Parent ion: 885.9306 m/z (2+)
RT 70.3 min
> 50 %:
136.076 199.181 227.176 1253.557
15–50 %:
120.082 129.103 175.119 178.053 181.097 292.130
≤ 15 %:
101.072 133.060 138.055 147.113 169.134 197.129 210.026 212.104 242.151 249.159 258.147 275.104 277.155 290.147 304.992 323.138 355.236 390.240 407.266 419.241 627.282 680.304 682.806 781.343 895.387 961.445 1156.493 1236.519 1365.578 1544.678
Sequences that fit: {"LLYQPNFNTNFEDR": "very high, 99%"}
Precursor error: +5.3 ppm | From protein: Cytoplasmic FMR1-interacting protein 1 (CYFIP1, Q7L576) | Protein positions: 36-49 | Neutral mass: 1769.847 Da
Interpreted peaks:
immonium Q: 101.072
immonium F: 120.082
immonium Y: 136.076
y1: 175.119
a2: 199.181
internal-PN: 212.104
b2: 227.176
internal-LY-CO: 249.159
internal-LY: 277.155
y2: 290.147
internal-YQ: 292.130
b3: 390.240
y10^2+: 627.282
y5: 680.304
y11-NH3^2+: 682.806
y6: 781.343
y7: 895.387
y9: 1156.493
y10-NH3: 1236.519
y10: 1253.557
y12: 1544.678

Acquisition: The sample is from Homo sapiens. Experimental condition: material: colon tissue; method: LC-MS/MS, Q Exactive HF. Peptides were fragmented with HCD.